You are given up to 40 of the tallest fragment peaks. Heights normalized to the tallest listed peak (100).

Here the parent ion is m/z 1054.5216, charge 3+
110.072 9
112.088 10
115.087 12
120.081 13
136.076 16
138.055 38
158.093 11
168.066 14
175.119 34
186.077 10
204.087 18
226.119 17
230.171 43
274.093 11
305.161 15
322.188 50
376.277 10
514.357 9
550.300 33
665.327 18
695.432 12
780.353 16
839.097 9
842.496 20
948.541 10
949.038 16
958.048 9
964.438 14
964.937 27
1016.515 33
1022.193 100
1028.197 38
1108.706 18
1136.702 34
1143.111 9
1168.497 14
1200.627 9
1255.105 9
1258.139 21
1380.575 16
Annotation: 175.119 = y1+ +R; 322.188 = y2+ +F; 226.119 = y3++ +E; 550.300 = y4+ +V; 665.327 = y5+ +D; 780.353 = y6+ +D; 1168.497 = y9+ +LC(cam)D; 1380.575 = y11+ +PD; 1136.702 = b8+; 695.432 = b10++ +PR; 158.093 = y1-NH3+; 305.161 = y2-NH3+; 964.438 = y16-H3PO4++; 842.496 = b13-H3PO4++; 948.541 = b15-H3PO4++; 1108.706 = a8+; 112.088 = imm(R-NH3); 120.081 = imm(F); 230.171 = intact tag; 949.038 = b15-H3PO4++ M+1; 964.937 = y16-H3PO4++ M+1
Candidates:
- (tmt)-VARPQILEPRPQS(ph)PDLC(cam)DDDVEFR (0.90)
Chemical formula: C130[13C]4H215N37[15N]O46PS | Monoisotopic mass: 3160.5216 Da | Explained intensity: 54% | Cleavages seen: 10 of 23 | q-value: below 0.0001 | Taxon: Mus musculus | Observed mass: 3160.543 Da | Stretches of unproven order: V1-E8, P9-R10, P11-S13, P14-D15, L16-D18

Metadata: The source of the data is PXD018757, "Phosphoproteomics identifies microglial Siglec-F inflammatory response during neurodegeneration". Sample source (organism): Mus musculus. Recorded for this sample: method: TMT labelled, phosphopeptide enrichment, LC-MS/MS. Enzymatic digestion was performed using trypsin. The method of fragmentation was HCD.